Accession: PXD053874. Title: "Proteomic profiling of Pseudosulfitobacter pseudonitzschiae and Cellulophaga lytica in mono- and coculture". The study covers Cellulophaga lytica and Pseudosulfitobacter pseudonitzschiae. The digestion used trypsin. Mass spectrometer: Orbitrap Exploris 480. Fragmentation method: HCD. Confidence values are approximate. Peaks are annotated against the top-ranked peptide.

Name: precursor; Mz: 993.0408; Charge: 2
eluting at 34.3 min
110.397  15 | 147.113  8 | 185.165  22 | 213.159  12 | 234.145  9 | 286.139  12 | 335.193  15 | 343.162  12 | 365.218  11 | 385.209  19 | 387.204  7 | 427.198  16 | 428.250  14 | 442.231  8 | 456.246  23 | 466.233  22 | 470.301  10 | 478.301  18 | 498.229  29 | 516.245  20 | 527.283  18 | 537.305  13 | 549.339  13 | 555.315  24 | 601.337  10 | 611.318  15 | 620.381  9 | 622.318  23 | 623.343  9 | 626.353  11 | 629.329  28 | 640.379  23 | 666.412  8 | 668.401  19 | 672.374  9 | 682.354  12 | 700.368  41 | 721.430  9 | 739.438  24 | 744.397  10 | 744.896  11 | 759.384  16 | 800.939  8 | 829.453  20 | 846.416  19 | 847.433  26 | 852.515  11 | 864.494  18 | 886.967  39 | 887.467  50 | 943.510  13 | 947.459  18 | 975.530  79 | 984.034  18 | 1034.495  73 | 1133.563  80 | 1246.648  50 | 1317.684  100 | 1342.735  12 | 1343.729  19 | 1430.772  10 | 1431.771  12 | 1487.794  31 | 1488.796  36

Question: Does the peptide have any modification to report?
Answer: Yes. What should be reported: deamidation on N3.

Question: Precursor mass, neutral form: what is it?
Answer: It comes to 1984.067 Da, via (m/z − 1.00728) × 2.

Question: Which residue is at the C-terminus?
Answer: Lysine, symbol K.

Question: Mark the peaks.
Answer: 147.113: y1 +K, 234.145: y2 +S, 335.193: y3 +T, 466.233: y4 +M, 622.318: y6 +GV, 759.384: y7 +H, 846.416: y8 +S, 947.459: y9 +T, 1034.495: y10 +S, 1133.563: y11 +V, 1246.648: y12 +I, 1317.684: y13 +A, 1430.772: y14 +I, 1487.794: y15 +G, 744.397: y15 2+, 800.939: y16 2+ +L, 829.453: y17 2+ +G, 886.967: y18 2+ +N[Deamidated], 943.510: y19 2+ +L, 213.159: b2 +VL, 385.209: b4 +N[Deamidated]G, 555.315: b6 +LG, 668.401: b7 +I, 739.438: b8 +A, 852.515: b9 +I, 537.305: b6-H2O, 721.430: b8-H2O, 185.165: a2, 984.034: precursor-H2O 2+, 286.139: internal-LN[Deamidated]G, 343.162: internal-N[Deamidated]GLG, 744.896: y15 2+ isotope, 887.467: y18 2+ isotope, 1431.771: y14 isotope, 1488.796: y15 isotope

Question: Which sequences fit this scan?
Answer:
1) VLN[Deamidated]GLGIAIVSTSHGVMTSK: confident, 99%

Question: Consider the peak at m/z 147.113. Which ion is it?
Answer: That peak, m/z 147.113, is y1: the last residue (K), charge 1+.

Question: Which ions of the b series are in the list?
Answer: b2, b4, b6, b7, b8 and b9.

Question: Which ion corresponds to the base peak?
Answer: The peak at m/z 1317.684 is the ion y13, which here means the last 13 residues (AIVSTSHGVMTSK), charge 1+.